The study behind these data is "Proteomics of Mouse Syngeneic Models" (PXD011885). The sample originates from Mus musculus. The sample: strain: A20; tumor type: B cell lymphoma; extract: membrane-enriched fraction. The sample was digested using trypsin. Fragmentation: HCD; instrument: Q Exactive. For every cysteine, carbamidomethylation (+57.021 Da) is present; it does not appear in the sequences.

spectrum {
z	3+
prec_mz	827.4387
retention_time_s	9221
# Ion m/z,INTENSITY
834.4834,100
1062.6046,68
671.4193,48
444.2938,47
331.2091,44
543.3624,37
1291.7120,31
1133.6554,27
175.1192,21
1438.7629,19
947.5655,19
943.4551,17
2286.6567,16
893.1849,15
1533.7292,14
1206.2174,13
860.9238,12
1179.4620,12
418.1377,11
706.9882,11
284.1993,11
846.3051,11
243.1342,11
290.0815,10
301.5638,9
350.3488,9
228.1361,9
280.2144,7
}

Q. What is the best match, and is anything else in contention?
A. GLLELCEQVFGTADLYQVLGVR
Certainty: 99%
Lower-ranked matches: n/a

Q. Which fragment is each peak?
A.
- y1, 175.1192
- y3, 331.2091
- y4, 444.2938
- y5, 543.3624
- y6, 671.4193
- y7, 834.4834
- y8, 947.5655
- y9, 1062.6046
- y12, 1291.7120
- y13, 1438.7629
- b3, 284.1993
- b8, 943.4551
- b14, 1533.7292
- internal QV, 228.1361
- internal LE, 243.1342
- internal CE, 290.0815
- internal CEQ, 418.1377

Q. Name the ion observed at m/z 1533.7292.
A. The peak at m/z 1533.7292 is the ion b14, which here means the first 14 residues (GLLELCEQVFGTAD), charge 1+.

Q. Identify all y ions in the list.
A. y1, y3, y4, y5, y6, y7, y8, y9, y12 and y13.

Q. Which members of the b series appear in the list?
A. b3, b8 and b14.